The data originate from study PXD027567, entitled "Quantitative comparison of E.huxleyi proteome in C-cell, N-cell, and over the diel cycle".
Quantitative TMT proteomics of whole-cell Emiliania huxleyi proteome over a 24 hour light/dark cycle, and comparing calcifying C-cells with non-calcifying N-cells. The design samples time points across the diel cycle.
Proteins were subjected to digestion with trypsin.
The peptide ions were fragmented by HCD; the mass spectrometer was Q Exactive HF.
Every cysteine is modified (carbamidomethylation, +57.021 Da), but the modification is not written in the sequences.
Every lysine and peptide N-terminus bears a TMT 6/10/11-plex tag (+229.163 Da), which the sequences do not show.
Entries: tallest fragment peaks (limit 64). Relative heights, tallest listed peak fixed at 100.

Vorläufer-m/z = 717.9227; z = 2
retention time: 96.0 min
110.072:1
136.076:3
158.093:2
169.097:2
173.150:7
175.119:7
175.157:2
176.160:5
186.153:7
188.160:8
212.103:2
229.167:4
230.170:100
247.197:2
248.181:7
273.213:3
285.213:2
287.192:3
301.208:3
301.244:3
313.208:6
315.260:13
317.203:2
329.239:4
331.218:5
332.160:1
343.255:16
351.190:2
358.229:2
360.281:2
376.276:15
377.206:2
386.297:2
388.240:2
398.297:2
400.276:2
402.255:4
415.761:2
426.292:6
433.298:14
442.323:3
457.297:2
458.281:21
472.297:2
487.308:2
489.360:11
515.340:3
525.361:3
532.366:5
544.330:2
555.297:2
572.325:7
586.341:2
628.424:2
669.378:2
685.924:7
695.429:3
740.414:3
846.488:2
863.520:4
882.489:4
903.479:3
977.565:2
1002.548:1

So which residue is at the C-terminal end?
Residue: lysine (K).

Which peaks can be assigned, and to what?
{"376.276": "y1", "433.298": "y2", "532.366": "y3", "695.429": "y4", "863.520": "y6", "977.565": "y7", "343.255": "b1", "458.281": "b2", "572.325": "b3", "669.378": "b4", "740.414": "b5", "903.479": "b6", "1002.548": "b7", "515.340": "y3-NH3", "846.488": "y6-NH3", "555.297": "b3-NH3", "315.260": "a1", "544.330": "a3", "332.160": "int(PAY)", "136.076": "immonium Y", "230.170": "whole tag"}

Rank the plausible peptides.
IDNPAYVGK [confident]

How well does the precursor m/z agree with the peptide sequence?
Calculated m/z: 717.9215; error: +1.7 ppm.

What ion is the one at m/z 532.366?
Ion y3 is the peak at m/z 532.366: the last 3 residues (VGK), charge 1+.

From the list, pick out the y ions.
y1, y2, y3, y4, y6 and y7.